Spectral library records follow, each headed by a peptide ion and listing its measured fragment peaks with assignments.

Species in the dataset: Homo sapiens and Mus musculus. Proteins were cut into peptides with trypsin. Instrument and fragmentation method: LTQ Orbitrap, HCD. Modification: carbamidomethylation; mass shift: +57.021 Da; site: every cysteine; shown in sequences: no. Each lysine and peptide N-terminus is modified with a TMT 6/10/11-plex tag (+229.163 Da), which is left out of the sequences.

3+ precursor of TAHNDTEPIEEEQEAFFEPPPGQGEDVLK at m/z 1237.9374
1595.735=4% = b12|1466.690=6% = b11
1365.753=27% = y11|1337.650=10% = b10
1268.701=32% = y10|1250.690=4% = y10-H2O
1208.609=17% = b9|1180.613=10% = a9
1171.649=46% = y9|1153.639=4% = y9-H2O
1095.525=8% = b8|1074.597=21% = y8
1000.553=5% = y7-NH3|998.472=100% = b7
980.462=14% = b7-H2O|970.478=26% = a7
954.445=6%|926.923=4% = b14(2+)
893.435=5%|889.518=26% = y6
869.429=20% = b6|865.439=4%
862.400=5% = b13(2+)|855.372=4%
851.419=8% = b6-H2O|841.435=4% = a6
832.496=6% = y5|825.405=4%
806.884=4%|798.372=12% = b12(2+)
780.351=5%|778.335=8%
768.382=53% = b5|752.356=4%
733.850=12% = b11(2+)|726.329=6% = internal PIEEEQ
703.454=19% = y4|683.380=11% = y11(2+)
681.282=19%|669.329=15% = b10(2+)
653.356=16% = b4|634.855=58% = y10(2+)
625.360=4% = a4|621.344=4%
604.808=9% = b9(2+)|598.271=9% = internal PIEEE
590.810=7%|588.427=36% = y3
586.328=15% = y9(2+)|584.230=10% = internal PGQGED
566.256=6% = internal PPGQGE|548.266=30% = b8(2+)
539.313=25% = b3|539.261=7% = b8-H2O(2+)
526.253=4%|511.318=11% = a3
499.740=23% = b7(2+)|498.182=4%
490.735=9% = b7-H2O(2+)|489.359=33% = y2
469.228=12% = internal EPIE|469.203=6% = internal PGQGE
435.219=7% = b6(2+)|426.214=11% = b6-H2O(2+)
402.255=21% = b2|388.134=4% = internal EEE
387.151=5% = internal EEQ|384.695=11% = b5(2+)
380.192=8% = internal PPGQ|376.275=42% = y1
374.260=4% = a2|370.124=7% = internal EEE-H2O
369.140=8% = internal EEQ-H2O|352.197=4%
352.113=6%|345.197=6%
340.186=16% = internal EPI|331.217=10% = b1
329.145=7% = internal QEA|312.119=5%
283.140=9% = internal PGQ|277.118=5% = internal FE
267.148=6%|259.092=8% = internal EE
258.108=13% = internal EQ|252.134=5% = internal PPG
241.081=16% = internal EE-H2O|240.097=13% = internal EQ-H2O
230.170=31% = tag ion|227.102=4% = internal EP
213.087=4%|211.144=11% = internal PI
209.092=4% = internal EP-H2O|201.086=4% = internal EA
195.112=7% = internal PP|183.149=18% = internal PI-CO
178.348=14%|167.118=5% = internal PP-CO
155.081=4% = internal PG|120.081=15% = imm F
Confidence in the match: 99%

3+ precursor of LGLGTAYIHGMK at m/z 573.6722
1018.614=10% = b8|990.618=4% = a8
977.544=2% = y6|905.530=49% = b7
887.519=1% = b7-H2O|877.535=16% = a7
814.481=5% = y5|781.441=1%
742.466=72% = b6|741.469=1%
724.456=8% = b6-H2O|714.472=13% = a6
701.397=39% = y4|698.440=4%
683.386=1% = y4-H2O|671.429=36% = b5
670.444=2%|653.419=13% = b5-H2O
643.434=8% = a5|627.403=5%
606.851=2% = b10(2+)|599.371=4%
578.340=1% = b9(2+)|570.381=13% = b4
564.338=100% = y3|563.336=1%
547.278=2%|546.327=1% = y3-H2O
543.270=2%|513.360=10% = b3
507.317=20% = y2|486.287=3%
485.365=4% = a3|460.224=1%
407.744=1% = y5(2+)|406.211=2%
400.276=8% = b2|390.225=1%
376.276=23% = y1|362.731=3%
351.202=30% = y4(2+)|344.138=1%
343.254=8% = b1|342.197=2%
336.218=2%|327.213=6%
326.127=2% = internal HGM|315.259=4% = a1
313.215=2%|308.171=1% = internal IHG
308.117=3%|266.080=1%
251.150=4% = internal IH|249.159=1%
248.180=1%|234.123=2%
230.170=25% = tag ion|223.155=2% = internal IH-CO
207.112=1%|195.087=9% = internal HG
188.159=1%|179.048=2%
178.348=3%|176.159=1%
173.149=1%|167.092=2% = internal HG-CO
166.061=3%|141.065=1%
136.079=1%|136.075=44% = imm Y
120.081=1%|110.075=1%
110.074=2%|110.071=49% = imm H
Confidence in the match: 99%

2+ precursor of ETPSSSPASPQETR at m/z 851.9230
1547.724=25%|1544.715=13%
1530.702=9%|1529.711=4%
1503.699=5%|1500.693=4%
1473.679=8%|1344.635=18% = y13
1300.609=18%|1243.588=63% = y12
1226.565=5% = y12-NH3|1225.578=8% = y12-H2O
1213.578=7%|1146.536=17% = y11
1073.529=15% = b9|1059.504=14% = y10
1055.520=7% = b9-H2O|1045.535=10% = a9
986.498=15% = b8|972.472=14% = y9
958.503=9% = a8|885.441=47% = y8
868.414=9% = y8-NH3|842.920=6% = precursor-H2O(2+)
829.912=6%|818.408=34% = b6
800.398=18% = b6-H2O|790.413=14% = a6
788.392=7% = y7|772.404=4%
731.376=18% = b5|717.351=13% = y6
713.366=9% = b5-H2O|703.381=11% = a5
700.325=7% = y6-NH3|682.313=4%
644.345=14% = b4|630.319=29% = y5
616.349=6% = a4|613.293=26% = y5-NH3
610.283=5% = internal PASPQE|596.266=12%
595.283=5%|578.256=6%
570.288=8%|552.277=3%
513.287=3%|481.240=4% = internal PASPQ
473.235=4%|460.260=51% = b2
456.208=12% = internal PQET|442.250=5% = b2-H2O
442.193=9% = internal SPQE|438.198=8%
432.265=36% = a2|424.183=3%
416.270=3%|416.234=15%
405.209=5% = y3|400.703=3%
391.698=4%|388.239=3%
370.172=4%|359.213=100% = b1
359.156=8% = internal QET|355.161=27% = internal PQE
343.161=4% = internal SSPA|341.145=10% = internal QET-H2O
331.218=60% = a1|327.166=4%
325.151=3%|313.150=6% = internal SPQ
295.140=4% = internal SPQ-H2O|276.166=52% = y2
272.124=4% = internal PSS|259.140=10% = y2-NH3
258.108=4% = internal QE|256.129=14% = internal SPA
254.113=9% = internal PSS-H2O|238.118=8% = internal SPA-H2O
232.140=6%|230.170=89% = tag ion
226.118=34% = internal PQ|199.107=4% = internal TP
198.123=6% = internal PQ-CO|188.159=6%
186.153=11%|185.092=11% = internal PS
178.349=9%|176.159=4%
175.156=3%|175.119=35% = y1
173.149=11%|171.112=3% = internal TP-CO
169.097=6% = internal PA|158.092=12% = y1-NH3
157.097=6% = internal PS-CO|116.071=3%
115.086=9%|112.087=3% = imm R-NH3
Confidence in the match: 99%

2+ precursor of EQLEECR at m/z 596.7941
1038.461=50%|1037.463=25%
1035.453=85%|1034.453=71%
1020.438=9%|1017.429=17%
990.473=7%|963.416=15%
945.406=4%|944.445=5%
858.439=46% = b5|840.435=5% = b5-H2O
834.374=35% = y6|830.444=20% = a5
817.349=12% = y6-NH3|816.364=11% = y6-H2O
729.397=89% = b4|706.317=14% = y5
701.402=22% = a4|689.292=4% = y5-NH3
688.910=4%|610.386=43%
600.355=58% = b3|593.234=11% = y4
588.281=5% = precursor-NH3(2+)|587.789=4% = precursor-H2O(2+)
576.207=4% = y4-NH3|572.360=25% = a3
551.289=11%|513.334=21%
487.271=86% = b2|464.191=30% = y3
459.276=13% = a2|447.164=7% = y3-NH3
429.155=7%|401.112=4%
376.275=48%|376.239=7%
371.192=6% = internal QLE|359.213=47% = b1
358.135=4%|354.165=4%
353.181=5% = internal QLE-H2O|335.149=100% = y2
331.218=23% = a1|330.143=5%
329.145=7%|318.122=42% = y2-NH3
305.697=21%|301.096=7%
300.112=5%|290.080=4% = internal EC
275.117=6%|272.069=8% = internal EC-H2O
269.124=4%|259.092=6% = internal EE
258.108=6%|257.170=22%
255.108=4%|250.118=5%
244.140=8%|244.092=6%
244.074=5%|243.133=6% = internal LE
243.108=4%|242.149=5% = internal QL
241.081=7% = internal EE-H2O|240.097=4%
235.118=9%|230.170=69% = tag ion
229.093=4%|227.113=6%
225.123=4% = internal LE-H2O|214.154=5% = internal QL-CO
212.102=5%|210.087=4%
203.059=9%|200.102=4%
198.087=5%|197.128=4%
188.159=9%|187.071=6%
186.152=5%|186.087=5%
184.071=5%|178.348=15%
175.119=66% = y1|173.149=4%
172.071=7%|166.061=4%
158.092=28% = y1-NH3|155.081=11%
141.066=7%|136.075=9%
133.043=20% = imm C(cam)|116.070=7%
115.086=6%|112.087=12% = imm R-NH3
112.050=4%|110.071=6%
Confidence in the match: 99%